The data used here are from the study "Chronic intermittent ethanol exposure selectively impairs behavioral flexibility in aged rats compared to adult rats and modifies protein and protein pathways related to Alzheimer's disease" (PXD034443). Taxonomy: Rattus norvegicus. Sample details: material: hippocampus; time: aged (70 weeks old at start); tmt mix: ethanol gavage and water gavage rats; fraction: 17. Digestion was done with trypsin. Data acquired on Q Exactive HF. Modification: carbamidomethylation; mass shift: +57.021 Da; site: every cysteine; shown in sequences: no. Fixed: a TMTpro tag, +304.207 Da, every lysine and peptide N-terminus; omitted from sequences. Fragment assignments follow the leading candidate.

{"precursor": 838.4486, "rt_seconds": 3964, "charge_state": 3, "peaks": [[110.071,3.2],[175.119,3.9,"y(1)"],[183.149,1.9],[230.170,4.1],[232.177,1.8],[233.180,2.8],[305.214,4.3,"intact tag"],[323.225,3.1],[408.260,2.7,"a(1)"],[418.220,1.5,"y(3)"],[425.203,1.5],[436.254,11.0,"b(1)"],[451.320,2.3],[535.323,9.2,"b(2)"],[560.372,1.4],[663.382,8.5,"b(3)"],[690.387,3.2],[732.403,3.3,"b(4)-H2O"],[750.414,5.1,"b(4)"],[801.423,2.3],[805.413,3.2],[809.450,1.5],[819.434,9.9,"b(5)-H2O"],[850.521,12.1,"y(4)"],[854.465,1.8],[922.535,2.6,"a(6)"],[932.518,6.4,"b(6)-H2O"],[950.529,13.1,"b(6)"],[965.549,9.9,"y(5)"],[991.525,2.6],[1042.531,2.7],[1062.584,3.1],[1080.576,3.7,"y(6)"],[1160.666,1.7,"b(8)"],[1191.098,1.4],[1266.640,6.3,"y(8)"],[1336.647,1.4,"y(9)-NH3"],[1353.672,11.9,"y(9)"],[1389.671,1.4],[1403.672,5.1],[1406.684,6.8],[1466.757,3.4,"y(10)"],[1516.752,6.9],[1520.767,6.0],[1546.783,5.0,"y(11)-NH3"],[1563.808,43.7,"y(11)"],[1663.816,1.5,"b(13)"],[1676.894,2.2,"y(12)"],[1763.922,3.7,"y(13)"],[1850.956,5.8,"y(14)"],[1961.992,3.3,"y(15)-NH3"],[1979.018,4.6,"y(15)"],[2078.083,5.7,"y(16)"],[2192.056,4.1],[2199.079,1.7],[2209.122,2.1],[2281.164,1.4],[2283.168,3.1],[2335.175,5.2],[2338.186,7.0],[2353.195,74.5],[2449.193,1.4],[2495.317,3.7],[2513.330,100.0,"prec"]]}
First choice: MVQSSLPISGEDDKWGR
Match probability: 99%
Molecular formula: C97[13C]14H179N25[15N]4O34S
Calculated mass: 2512.3241 Da
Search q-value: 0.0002
Taxon: Rattus norvegicus
Observed mass: 2512.324 Da